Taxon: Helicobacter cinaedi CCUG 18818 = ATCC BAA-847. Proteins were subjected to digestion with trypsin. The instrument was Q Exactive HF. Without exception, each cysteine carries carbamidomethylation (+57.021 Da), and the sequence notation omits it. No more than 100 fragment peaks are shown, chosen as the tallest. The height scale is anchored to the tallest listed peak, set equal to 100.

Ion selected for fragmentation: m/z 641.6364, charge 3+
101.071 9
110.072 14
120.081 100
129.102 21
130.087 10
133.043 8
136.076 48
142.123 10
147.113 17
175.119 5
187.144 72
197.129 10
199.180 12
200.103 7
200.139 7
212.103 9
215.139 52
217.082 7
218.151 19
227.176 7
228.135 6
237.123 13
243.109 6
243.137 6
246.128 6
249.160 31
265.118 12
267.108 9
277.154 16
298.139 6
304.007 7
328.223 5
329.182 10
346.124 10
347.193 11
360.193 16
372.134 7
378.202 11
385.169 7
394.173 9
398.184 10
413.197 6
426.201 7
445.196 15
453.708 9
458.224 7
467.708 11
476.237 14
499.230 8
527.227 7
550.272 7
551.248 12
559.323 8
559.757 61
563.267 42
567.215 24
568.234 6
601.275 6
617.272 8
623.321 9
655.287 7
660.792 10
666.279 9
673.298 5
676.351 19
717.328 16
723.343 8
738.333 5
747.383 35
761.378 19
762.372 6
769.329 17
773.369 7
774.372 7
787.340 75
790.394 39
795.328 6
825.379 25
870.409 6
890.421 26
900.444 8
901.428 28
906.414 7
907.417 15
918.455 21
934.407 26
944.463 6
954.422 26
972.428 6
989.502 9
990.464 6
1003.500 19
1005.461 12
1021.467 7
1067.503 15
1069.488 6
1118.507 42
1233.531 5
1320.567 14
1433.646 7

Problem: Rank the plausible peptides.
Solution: M[Oxidation]LHTSSNFAQNLSEEAK (firm)

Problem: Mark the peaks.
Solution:
120.081 → imm F
787.340 → b(7)
563.267 → y(5)
790.394 → y(7)
901.428 → y(8)-NH3
934.407 → b(8)
129.102 → y(1)-H2O
918.455 → y(8)
218.151 → y(2)
676.351 → y(6)
147.113 → y(1)
769.329 → b(7)-H2O
476.237 → y(4)
110.072 → imm H
467.708 → b(8)(2+)
347.193 → y(3)
329.182 → y(3)-H2O
346.124 → internal SEE
130.087 → y(1)-NH3
398.184 → b(3)
197.129 → b(2)-CH4SO
101.071 → imm Q
989.502 → y(9)
394.173 → b(7)(2+)
499.230 → b(4)
900.444 → y(8)-H2O
723.343 → b(7)-CH4SO
906.414 → a(8)
385.169 → b(7)-H2O(2+)
774.372 → y(7)-NH3 isotope
773.369 → y(7)-NH3
458.224 → y(4)-H2O
200.139 → y(2)-H2O
655.287 → b(6)-H2O
870.409 → b(8)-CH4SO
673.298 → b(6)